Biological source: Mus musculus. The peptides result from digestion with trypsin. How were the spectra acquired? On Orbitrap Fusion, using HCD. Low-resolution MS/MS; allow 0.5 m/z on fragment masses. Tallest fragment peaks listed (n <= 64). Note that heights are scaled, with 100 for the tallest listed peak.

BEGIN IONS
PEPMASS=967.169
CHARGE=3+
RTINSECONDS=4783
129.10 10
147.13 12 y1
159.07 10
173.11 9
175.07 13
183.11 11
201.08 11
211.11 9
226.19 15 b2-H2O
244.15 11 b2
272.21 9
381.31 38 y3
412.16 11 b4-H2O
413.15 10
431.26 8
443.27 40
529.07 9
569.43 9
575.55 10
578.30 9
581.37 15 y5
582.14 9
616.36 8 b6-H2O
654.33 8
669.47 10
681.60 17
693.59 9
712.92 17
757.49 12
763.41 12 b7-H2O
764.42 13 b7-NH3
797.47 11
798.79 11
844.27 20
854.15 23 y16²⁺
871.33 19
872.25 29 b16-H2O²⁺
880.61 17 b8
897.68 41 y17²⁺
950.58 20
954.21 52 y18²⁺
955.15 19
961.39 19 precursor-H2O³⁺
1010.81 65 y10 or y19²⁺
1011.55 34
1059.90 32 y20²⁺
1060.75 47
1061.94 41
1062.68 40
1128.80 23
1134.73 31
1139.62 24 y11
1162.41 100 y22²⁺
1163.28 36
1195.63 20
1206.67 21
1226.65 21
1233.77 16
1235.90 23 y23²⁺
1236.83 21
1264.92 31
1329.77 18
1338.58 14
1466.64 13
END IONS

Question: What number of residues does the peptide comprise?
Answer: 27 residues long.

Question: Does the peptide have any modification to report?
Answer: No.

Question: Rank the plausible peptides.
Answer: ENEGFGFVIISSLNRPESGATITVPHK
Probability correct: 0.99
Other contenders: n/a

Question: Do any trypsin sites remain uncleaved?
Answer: No missed cleavages.

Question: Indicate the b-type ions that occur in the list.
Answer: b2 and b8.

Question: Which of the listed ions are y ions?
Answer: y1, y3, y5, y11, y16, y17, y18, y20, y22 and y23.

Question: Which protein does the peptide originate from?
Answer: Membrane-associated guanylate kinase, WW and PDZ domain-containing protein 2 (Magi2, Q9WVQ1), residues 926 to 952 (other genes whose proteins hold it: 1).